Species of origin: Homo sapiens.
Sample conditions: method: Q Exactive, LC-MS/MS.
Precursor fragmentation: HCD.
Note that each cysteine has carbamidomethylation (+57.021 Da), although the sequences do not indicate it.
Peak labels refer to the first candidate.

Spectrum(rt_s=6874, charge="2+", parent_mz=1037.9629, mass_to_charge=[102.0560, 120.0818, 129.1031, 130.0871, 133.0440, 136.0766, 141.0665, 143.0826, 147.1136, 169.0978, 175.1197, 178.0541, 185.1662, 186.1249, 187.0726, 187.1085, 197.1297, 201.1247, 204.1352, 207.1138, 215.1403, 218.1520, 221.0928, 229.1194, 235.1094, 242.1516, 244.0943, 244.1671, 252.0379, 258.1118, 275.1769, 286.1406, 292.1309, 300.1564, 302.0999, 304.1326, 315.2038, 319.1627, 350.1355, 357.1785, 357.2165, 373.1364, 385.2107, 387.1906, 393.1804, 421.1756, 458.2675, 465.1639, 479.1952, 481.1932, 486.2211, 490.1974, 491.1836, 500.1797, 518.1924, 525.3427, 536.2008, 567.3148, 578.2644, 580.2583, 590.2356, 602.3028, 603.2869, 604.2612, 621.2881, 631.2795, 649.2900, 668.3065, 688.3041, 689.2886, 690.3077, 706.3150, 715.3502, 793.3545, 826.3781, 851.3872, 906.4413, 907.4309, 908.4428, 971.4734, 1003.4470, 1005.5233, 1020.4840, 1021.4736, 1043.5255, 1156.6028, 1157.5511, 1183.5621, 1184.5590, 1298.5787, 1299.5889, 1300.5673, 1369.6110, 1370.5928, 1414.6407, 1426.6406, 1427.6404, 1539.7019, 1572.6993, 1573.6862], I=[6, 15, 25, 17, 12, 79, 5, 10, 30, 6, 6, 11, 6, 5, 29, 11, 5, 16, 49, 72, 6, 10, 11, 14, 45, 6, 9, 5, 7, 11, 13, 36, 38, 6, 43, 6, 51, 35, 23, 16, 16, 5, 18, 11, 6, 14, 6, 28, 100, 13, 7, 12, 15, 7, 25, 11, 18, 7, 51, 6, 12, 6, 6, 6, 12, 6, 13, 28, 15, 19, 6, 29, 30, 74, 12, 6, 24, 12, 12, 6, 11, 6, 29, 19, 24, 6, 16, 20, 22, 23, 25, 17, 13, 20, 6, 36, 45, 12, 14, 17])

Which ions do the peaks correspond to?
147.1136: y1
204.1352: y2
319.1627: y3
479.1952: y4
578.2644: y5
793.3545: y7
906.4413: y8
1020.4840: y9
1183.5621: y10
1298.5787: y11
1426.6406: y13
1539.7019: y14
235.1094: b2
292.1309: b3
421.1756: b4
536.2008: b5
649.2900: b6
706.3150: b7
1369.6110: b13
129.1031: y1-18
130.0871: y1-17
186.1249: y2-18
187.1085: y2-17
689.2886: y6-17
1003.4470: y9-17
518.1924: b5-18
631.2795: b6-18
688.3041: b7-18
207.1138: a2
393.1804: a4
621.2881: a6
187.0726: internal GE
201.1247: internal LS
221.0928: internal YG
229.1194: internal DL
242.1516: internal LGA
244.0943: internal GAD
286.1406: internal DLG
302.0999: internal GED
350.1355: internal YGE
357.1785: internal DLGA
465.1639: internal YGED
102.0560: immonium E
133.0440: immonium C(cam)
136.0766: immonium Y
1184.5590: y10+i
1299.5889: y11+i
1427.6404: y13+i

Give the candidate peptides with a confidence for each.
AYGEDLGADYNLSQVCDGK
Probability: 0.99

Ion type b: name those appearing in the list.
b2, b3, b4, b5, b6, b7 and b13.

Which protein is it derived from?
Fatty acid synthase (FASN, P49327), residues 2453 to 2471.

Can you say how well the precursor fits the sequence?
theoretical_mz=1037.9548; error=+7.9 ppm.